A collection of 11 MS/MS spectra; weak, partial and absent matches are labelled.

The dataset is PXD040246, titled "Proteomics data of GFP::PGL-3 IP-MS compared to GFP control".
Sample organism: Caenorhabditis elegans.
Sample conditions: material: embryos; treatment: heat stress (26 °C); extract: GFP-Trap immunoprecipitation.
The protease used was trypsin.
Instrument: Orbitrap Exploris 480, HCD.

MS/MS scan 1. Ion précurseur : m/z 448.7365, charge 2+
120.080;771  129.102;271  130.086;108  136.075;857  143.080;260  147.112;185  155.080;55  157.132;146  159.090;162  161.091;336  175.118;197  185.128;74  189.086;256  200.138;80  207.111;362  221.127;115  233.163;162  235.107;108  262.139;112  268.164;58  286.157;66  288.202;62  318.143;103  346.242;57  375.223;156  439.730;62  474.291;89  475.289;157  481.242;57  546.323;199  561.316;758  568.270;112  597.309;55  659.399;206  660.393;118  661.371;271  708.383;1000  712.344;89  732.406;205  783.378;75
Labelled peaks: 175.118 = y1 | 288.202 = y2 | 561.316 = y4 | 708.383 = y5 | 189.086 = b2 | 318.143 = b3-H2O | 161.091 = a2 | 439.730 = p-H2O^2 | 120.080 = imm(F)
Candidate peptides:
1. STFLC[+57.0215]LR (0.85)
Organism: Caenorhabditis elegans; Stretches of unproven order: S1-T2, L4-C5

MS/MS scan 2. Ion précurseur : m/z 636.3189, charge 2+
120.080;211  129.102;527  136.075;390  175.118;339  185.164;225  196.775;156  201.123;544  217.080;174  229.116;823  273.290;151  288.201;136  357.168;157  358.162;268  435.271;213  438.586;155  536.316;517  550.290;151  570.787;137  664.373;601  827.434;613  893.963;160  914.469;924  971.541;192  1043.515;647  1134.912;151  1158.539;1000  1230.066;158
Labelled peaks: 175.118 = y1 | 288.201 = y2 | 435.271 = y3 | 536.316 = y4 | 664.373 = y5 | 827.434 = y6 | 914.469 = y7 | 1043.515 = y8 | 1158.539 = y9 | 229.116 = b2 | 358.162 = b3 | 201.123 = a2 | 217.080 = int. ES | 120.080 = imm(F) | 136.075 = imm(Y)
Candidate peptides:
1. IDESYQTFLR (0.99)
Organism: Caenorhabditis elegans; Stretches of unproven order: none

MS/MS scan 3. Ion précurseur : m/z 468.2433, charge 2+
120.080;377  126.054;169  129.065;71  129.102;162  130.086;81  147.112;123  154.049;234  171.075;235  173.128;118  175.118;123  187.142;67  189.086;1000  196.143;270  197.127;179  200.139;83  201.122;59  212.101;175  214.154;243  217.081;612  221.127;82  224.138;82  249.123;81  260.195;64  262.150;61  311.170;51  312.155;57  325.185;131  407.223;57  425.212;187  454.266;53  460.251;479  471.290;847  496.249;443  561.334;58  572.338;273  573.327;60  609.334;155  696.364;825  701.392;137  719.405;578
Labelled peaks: 147.112 = y1 | 260.195 = y2 | 471.290 = y4 | 572.338 = y5 | 719.405 = y6 | 217.081 = b2 | 129.102 = y1-H2O | 130.086 = y1-NH3 | 454.266 = y4-NH3 | 701.392 = y6-H2O | 189.086 = a2 | 212.101 = int. PN | 221.127 = int. FT-CO | 249.123 = int. FT | 325.185 = int. PNL | 120.080 = imm(F)
Candidate peptides:
1. SEFTPNLK (0.99)
Organism: Caenorhabditis elegans; Stretches of unproven order: S1-E2, P5-N6

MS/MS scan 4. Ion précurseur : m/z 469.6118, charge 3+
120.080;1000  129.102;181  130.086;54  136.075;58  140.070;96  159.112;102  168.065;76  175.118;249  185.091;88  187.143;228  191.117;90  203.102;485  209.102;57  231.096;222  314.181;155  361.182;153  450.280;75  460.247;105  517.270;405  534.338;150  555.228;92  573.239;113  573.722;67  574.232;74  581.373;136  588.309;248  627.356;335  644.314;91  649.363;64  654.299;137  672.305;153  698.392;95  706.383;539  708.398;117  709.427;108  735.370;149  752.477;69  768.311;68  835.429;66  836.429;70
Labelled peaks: 175.118 = y1 | 627.356 = y5 | 314.181 = y5^2 | 698.392 = y6 | 581.373 = b5 | 709.427 = b6 | 450.280 = b4-H2O
Candidate peptides:
1. RLPTLQAPQVQR (0.90)
Organism: Caenorhabditis elegans; Stretches of unproven order: R1-L5, P8-Q11

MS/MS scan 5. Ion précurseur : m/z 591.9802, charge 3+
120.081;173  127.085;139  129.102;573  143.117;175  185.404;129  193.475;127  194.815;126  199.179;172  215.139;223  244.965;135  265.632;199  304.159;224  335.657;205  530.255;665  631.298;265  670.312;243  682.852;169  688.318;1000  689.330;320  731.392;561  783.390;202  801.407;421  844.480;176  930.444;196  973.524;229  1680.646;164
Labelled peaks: 304.159 = y2 | 530.255 = y4 | 265.632 = y4^2 | 631.298 = y5 | 688.318 = y6 | 801.407 = y7 | 930.444 = y8 | 731.392 = b7 | 844.480 = b8 | 973.524 = b9 | 670.312 = y6-H2O | 335.657 = y6-H2O^2 | 783.390 = y7-H2O
Candidate peptides:
1. TKTETGIIELGTPEER (0.90)
Organism: Caenorhabditis elegans; Stretches of unproven order: T1-I7, P13-E14, E15-R16

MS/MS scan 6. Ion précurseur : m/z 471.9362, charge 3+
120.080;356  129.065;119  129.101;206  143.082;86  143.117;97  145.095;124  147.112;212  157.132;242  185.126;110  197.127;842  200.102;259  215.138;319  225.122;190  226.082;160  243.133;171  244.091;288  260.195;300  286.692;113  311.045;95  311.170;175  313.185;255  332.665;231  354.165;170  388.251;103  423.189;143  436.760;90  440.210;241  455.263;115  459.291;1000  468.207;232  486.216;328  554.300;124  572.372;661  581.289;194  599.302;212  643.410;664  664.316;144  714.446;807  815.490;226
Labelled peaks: 147.112 = y1 | 260.195 = y2 | 388.251 = y3 | 459.291 = y4 | 572.372 = y5 | 286.692 = y5^2 | 643.410 = y6 | 714.446 = y7 | 815.490 = y8 | 243.133 = b2 | 486.216 = b4 | 599.302 = b5 | 129.101 = y1-H2O | 225.122 = b2-H2O | 354.165 = b3-H2O | 468.207 = b4-H2O | 581.289 = b5-H2O | 215.138 = a2 | 143.082 = int. AA | 157.132 = int. AI-CO | 185.126 = int. AI | 200.102 = int. AQ | 226.082 = int. EN-H2O | 244.091 = int. EN | 313.185 = int. IAQ
Candidate peptides:
1. EIENITAAIAQLK (0.99)
Organism: Caenorhabditis elegans; Stretches of unproven order: E1-I2, E3-N4

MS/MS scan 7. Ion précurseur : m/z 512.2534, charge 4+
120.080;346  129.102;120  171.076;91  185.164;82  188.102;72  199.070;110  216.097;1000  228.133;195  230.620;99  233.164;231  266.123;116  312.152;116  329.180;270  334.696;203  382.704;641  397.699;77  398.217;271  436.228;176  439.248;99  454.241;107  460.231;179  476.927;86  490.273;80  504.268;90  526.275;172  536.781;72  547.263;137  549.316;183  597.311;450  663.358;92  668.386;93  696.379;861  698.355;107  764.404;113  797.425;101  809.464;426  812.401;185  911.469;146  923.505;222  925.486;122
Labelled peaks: 460.231 = y4 | 230.620 = y4^2 | 547.263 = y5 | 911.469 = y16^2
Candidate peptides:
1. HSLYDKLDEDGIISPGMR (0.60)

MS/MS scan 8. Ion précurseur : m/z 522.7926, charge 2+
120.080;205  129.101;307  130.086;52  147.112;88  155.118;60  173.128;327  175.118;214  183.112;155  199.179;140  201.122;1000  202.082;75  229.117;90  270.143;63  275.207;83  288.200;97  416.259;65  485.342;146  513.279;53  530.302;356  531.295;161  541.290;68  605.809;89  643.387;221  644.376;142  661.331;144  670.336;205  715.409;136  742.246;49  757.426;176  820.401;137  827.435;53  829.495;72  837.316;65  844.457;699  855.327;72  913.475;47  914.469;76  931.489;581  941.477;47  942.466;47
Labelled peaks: 175.118 = y1 | 288.200 = y2 | 416.259 = y3 | 530.302 = y4 | 643.387 = y5 | 757.426 = y6 | 844.457 = y7 | 931.489 = y8 | 201.122 = b2 | 513.279 = y4-NH3 | 827.435 = y7-NH3 | 913.475 = y8-H2O | 914.469 = y8-NH3 | 183.112 = b2-H2O | 270.143 = b3-H2O | 173.128 = a2 | 202.082 = int. SN
Candidate peptides:
1. LSSNLNQLR (0.99)
Organism: Caenorhabditis elegans; Stretches of unproven order: none

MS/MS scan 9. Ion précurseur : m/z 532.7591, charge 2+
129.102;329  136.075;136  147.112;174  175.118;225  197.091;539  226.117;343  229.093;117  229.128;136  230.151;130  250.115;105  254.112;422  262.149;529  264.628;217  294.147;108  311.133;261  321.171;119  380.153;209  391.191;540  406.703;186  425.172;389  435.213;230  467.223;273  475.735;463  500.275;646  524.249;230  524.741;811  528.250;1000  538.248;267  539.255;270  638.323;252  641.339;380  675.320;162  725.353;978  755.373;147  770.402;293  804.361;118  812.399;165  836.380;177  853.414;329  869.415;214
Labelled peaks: 175.118 = y1 | 539.255 = y4 | 638.323 = y5 | 725.353 = y6 | 853.414 = y7 | 475.735 = y8^2 | 836.380 = y7-NH3 | 467.223 = y8-NH3^2 | 524.249 = p-NH3^2 | 136.075 = imm(Y)
Candidate peptides:
1. GGPQSVNSYR (0.99)
Organism: Caenorhabditis elegans; Stretches of unproven order: N7-Y9

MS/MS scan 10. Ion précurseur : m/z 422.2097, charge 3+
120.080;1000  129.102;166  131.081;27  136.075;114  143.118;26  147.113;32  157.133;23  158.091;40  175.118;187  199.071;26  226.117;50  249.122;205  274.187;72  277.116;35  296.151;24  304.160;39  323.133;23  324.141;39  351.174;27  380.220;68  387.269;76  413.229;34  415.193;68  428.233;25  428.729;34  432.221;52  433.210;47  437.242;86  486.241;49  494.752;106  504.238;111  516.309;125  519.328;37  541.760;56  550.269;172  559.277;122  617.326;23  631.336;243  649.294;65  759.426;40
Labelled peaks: 175.118 = y1 | 274.187 = y2 | 387.269 = y3 | 516.309 = y4 | 631.336 = y5 | 759.426 = y6 | 380.220 = y6^2 | 437.242 = y7^2 | 494.752 = y8^2 | 559.277 = y9^2 | 277.116 = b2 | 158.091 = y1-NH3 | 428.233 = y7-H2O^2 | 428.729 = y7-NH3^2 | 486.241 = y8-NH3^2 | 550.269 = y9-H2O^2 | 249.122 = a2 | 120.080 = imm(F)
Candidate peptides:
1. FEDNKDEIVR (0.99)
Organism: Caenorhabditis elegans; Stretches of unproven order: none

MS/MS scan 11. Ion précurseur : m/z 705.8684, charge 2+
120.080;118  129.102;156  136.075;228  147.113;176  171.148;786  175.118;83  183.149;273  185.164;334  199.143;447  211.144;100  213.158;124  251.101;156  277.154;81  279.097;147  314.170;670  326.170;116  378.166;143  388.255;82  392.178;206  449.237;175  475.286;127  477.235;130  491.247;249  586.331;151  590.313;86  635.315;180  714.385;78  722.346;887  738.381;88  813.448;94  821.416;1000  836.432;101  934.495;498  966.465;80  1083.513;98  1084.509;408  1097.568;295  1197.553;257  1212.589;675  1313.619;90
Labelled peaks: 147.113 = y1 | 388.255 = y4 | 475.286 = y5 | 635.315 = y6 | 722.346 = y7 | 821.416 = y8 | 934.495 = y9 | 1097.568 = y10 | 1212.589 = y11 | 199.143 = b2 | 314.170 = b3 | 477.235 = b4 | 590.313 = b5 | 129.102 = y1-H2O | 171.148 = a2 | 449.237 = a4 | 185.164 = int. LV-CO | 213.158 = int. LV | 251.101 = int. DY-CO | 277.154 = int. YL | 279.097 = int. DY | 378.166 = int. VDY | 392.178 = int. DYL | 491.247 = int. VDYL | 136.075 = imm(Y)
Candidate peptides:
1. VVDYLVSC[+57.0215]SGALK (0.99)
Organism: Caenorhabditis elegans; Stretches of unproven order: G10-L12